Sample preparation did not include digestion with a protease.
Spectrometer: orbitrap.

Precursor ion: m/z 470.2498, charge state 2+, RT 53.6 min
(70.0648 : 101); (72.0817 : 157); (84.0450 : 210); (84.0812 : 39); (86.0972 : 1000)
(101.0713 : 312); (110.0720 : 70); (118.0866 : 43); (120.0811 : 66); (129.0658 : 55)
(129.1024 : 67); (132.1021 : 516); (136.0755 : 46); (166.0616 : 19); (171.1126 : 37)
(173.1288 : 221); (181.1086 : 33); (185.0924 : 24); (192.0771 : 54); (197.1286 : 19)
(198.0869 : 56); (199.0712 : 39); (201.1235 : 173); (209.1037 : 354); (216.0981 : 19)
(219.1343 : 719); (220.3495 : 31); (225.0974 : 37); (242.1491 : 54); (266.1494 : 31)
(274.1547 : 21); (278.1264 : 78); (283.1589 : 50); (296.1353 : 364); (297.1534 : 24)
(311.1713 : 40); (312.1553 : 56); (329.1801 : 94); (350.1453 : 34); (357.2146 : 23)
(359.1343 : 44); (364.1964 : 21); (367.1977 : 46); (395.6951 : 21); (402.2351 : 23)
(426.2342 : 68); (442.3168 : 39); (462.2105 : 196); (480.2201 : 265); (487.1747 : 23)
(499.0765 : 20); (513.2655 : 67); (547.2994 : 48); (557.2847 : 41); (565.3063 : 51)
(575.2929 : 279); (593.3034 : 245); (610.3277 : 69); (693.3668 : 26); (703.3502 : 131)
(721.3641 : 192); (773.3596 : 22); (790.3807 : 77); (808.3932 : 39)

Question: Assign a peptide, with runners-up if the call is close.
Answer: {"AHSPSLQSL": "99%"}

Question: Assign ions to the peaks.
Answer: 70.0648 = immonium P, 84.0450 = immonium Q-NH3, 86.0972 = immonium L/I, 101.0713 = immonium Q, 110.0720 = immonium H, 132.1021 = y1, 181.1086 = a2, 185.0924 = internal SP, 198.0869 = internal QS-H2O, 201.1235 = y2-H2O, 209.1037 = b2, 216.0981 = internal QS, 219.1343 = y2, 225.0974 = internal HS, 242.1491 = internal LQ, 278.1264 = b3-H2O, 296.1353 = b3, 297.1534 = b6++, 329.1801 = y3-H2O, 395.6951 = b8-H2O++, 426.2342 = internal PSLQ, 462.2105 = b5-H2O, 480.2201 = b5, 513.2655 = internal PSLQS, 565.3063 = a6, 575.2929 = b6-H2O, 593.3034 = b6, 693.3668 = a7, 703.3502 = b7-H2O, 721.3641 = b7, 790.3807 = b8-H2O, 808.3932 = b8

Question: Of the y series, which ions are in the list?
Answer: y1 and y2.

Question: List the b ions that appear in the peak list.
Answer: b2, b3, b5, b6, b7 and b8.

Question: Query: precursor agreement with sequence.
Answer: The computed m/z is 470.2483; the error is therefore +3.1 ppm.